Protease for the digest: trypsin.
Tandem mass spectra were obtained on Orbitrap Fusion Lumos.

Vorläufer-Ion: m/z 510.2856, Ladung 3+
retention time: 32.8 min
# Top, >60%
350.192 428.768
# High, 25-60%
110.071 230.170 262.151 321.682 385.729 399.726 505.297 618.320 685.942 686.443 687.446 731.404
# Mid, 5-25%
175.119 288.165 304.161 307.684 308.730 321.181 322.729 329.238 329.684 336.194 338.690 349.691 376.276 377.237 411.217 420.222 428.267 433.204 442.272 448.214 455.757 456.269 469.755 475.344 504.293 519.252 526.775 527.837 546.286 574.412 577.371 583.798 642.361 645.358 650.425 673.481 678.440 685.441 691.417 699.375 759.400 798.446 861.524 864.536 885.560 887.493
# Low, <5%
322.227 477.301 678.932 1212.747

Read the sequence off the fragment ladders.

The precursor ion at m/z 510.2856 carries charge 3+, so its neutral mass is 1527.835 Da.

y series (read from the C-terminus; start 19.018, water plus a proton):
y1 175.119: +156.101 = R
y2 262.151: +87.032 = S
y 448.214: +186.063 = a gap that could be W, or A + D, or E + G
y 519.252: +71.038 = A
y 618.320: +99.068 = V
y 731.404: +113.084 = L/I
y 887.493: +156.089 = a gap that could be R, or G + V
The gap from the last y ion to the whole peptide (MH+) is 641.35, which corresponds to an unresolved gap

From the N-terminus, the b series, with one proton (1.007) as its origin:
b1 377.237: +376.230 = F with the terminal +229.16
b2 505.297: +128.060 = Q
b3 642.361: +137.064 = H
b4 699.375: +57.014 = G
b5 798.446: +99.071 = V

Partial sequence: (+229.16)-FQHGVLVA(186.063 Da)SR. Mass does not tell L from I, so L stands for either.

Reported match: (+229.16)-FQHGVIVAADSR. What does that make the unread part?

186.063 Da is AD, whose residues add up to 186.064.
The peptide's calculated mass is 1527.836 Da.

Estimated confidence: 0.99
Annotation: imm H (110.071) | y(1) (175.119) | intact tag (230.170) | y(2) (262.151) | b(3) 2+ (321.682) | b(4) 2+ (350.192) | b(1) (377.237) | b(5) 2+ (399.726) | y(4) (448.214) | b(6) 2+ (456.269) | a(2) (477.301) | b(2) (505.297) | y(5) (519.252) | y(6) (618.320) | b(3) (642.361) | b(4) (699.375) | y(7) (731.404) | b(5) (798.446) | y(9) (887.493)